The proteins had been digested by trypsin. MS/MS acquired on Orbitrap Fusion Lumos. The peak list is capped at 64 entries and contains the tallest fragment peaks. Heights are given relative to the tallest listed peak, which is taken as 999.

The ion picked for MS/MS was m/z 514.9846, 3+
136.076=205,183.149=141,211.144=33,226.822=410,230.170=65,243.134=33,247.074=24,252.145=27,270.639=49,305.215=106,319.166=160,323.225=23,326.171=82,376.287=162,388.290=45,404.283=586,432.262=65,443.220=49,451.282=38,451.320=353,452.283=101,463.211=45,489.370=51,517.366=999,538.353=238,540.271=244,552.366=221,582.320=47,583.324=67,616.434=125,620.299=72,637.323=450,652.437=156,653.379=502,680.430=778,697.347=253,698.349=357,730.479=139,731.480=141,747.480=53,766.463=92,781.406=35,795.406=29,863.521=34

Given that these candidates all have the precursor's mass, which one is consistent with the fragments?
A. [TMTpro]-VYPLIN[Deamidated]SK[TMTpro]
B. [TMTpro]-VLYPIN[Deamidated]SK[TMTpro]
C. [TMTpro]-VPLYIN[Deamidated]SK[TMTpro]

B
Matched b and y ions by option: 5 for A, 9 for B and 5 for C.

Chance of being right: 0.99
Peak identities: 136.076 = immonium Y, 183.149 = int. PI-28, 211.144 = int. PI, 305.215 = tag ion, 326.171 = int. PIN[Deamidated], 376.287 = a1, 404.283 = b1, 432.262 = y5^2, 451.320 = y1, 489.370 = a2, 517.366 = b2, 538.353 = y2, 652.437 = a3, 653.379 = y3, 680.430 = b3, 766.463 = y4, 863.521 = y5